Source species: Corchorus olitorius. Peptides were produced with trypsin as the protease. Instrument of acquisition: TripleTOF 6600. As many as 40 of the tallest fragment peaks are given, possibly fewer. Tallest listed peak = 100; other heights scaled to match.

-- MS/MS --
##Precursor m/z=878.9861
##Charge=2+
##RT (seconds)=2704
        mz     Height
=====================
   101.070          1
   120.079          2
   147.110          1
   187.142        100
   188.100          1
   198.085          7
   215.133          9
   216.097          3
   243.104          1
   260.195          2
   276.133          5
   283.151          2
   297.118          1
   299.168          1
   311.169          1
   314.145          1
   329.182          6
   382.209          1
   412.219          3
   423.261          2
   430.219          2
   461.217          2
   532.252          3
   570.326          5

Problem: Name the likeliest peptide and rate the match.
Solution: TLNTIAFQNAIFYLK, 0.99

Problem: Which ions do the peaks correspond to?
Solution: 187.142 (a2); 215.133 (b2); 198.085 (int NT-H2O); 329.182 (b3); 276.133 (int FQ); 570.326 (y4); 412.219 (b4-H2O); 216.097 (int NT); 260.195 (y2); 120.079 (immonium F); 423.261 (y3); 461.217 (int AFQN); 430.219 (b4); 299.168 (int NAI); 101.070 (immonium Q); 314.145 (int QNA); 311.169 (b3-H2O); 147.110 (y1); 243.104 (int QN); 188.100 (int NT-CO)

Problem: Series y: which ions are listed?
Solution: y1, y2, y3 and y4.

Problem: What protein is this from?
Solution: Glycoside hydrolase, family 28 (COLO4_03674, A0A1R3KXQ2), residues 54 to 68.

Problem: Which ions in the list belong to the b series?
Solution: b2, b3 and b4.

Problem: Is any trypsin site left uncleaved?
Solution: No, none.